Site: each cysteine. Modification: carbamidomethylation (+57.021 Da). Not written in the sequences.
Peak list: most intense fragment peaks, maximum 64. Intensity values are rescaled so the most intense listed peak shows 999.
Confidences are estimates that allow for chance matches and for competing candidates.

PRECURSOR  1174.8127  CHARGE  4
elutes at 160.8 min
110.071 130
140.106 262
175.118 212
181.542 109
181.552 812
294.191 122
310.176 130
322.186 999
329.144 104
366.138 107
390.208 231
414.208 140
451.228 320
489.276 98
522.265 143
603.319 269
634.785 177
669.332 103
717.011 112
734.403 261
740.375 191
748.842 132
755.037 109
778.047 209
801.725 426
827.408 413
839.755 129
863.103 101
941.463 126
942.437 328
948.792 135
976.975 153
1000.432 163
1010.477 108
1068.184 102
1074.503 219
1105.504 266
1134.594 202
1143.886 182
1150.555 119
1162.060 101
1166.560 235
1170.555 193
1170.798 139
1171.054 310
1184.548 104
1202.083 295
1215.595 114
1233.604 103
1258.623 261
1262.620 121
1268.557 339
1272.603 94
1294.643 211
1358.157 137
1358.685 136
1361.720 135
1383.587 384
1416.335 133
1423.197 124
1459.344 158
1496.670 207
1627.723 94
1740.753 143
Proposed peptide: K(prop)HEAFESDLAAHQDRVEQIAAIAQELNELDYYDSHNVNTR
ID confidence: weak
Other contenders: (prop)-KHEAFESDLAAHQDRVEQIAAIAQELNELDYYDSHNVNTR [weak]
These differ only in where the modification sits.
Protein: Alpha-actinin-4 (ACTN4, O43707) | Location: 455-494 | Species: Homo sapiens | Measured neutral mass: 4695.222 Da
Interpreted peaks under the best match: 175.12 (y1); 390.21 (y3); 489.28 (y4); 603.32 (y5); 740.38 (y6); 827.41 (y7); 414.21 (y7++); 942.44 (y8); 1105.50 (y9); 1268.56 (y10); 634.79 (y10++); 1383.59 (y11); 1496.67 (y12); 748.84 (y12++); 322.19 (b2); 451.23 (b3); 522.27 (b4); 669.33 (b5); 1000.43 (b8); 1184.55 (b10); 1010.48 (b17++); 1074.50 (b18++); 1166.56 (b20++); 778.05 (b20+++); 1202.08 (b21++); 801.73 (b21+++); 1258.62 (b22++); 863.10 (b23+++); 948.79 (b25+++); 294.19 (a2); 1170.56 (p-NH3++++); 329.14 (internal AQE); 110.07 (imm H); 1170.80 (p-NH3++++ M+1); 1171.05 (p-NH3++++ M+2)

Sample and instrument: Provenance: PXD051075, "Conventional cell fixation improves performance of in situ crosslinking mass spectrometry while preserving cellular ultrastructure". Organisms in this study: Escherichia coli and Homo sapiens. Conditions of this sample: strain: A549; material: cells; treatment: 4% formaldehyde fixation; dose: 1 mM labeling reagent; time: 30 min labeling; medium: Ham's F-12K with 10% FBS. The digest was prepared with trypsin. Fragmentation by HCD; spectra measured on Orbitrap Eclipse.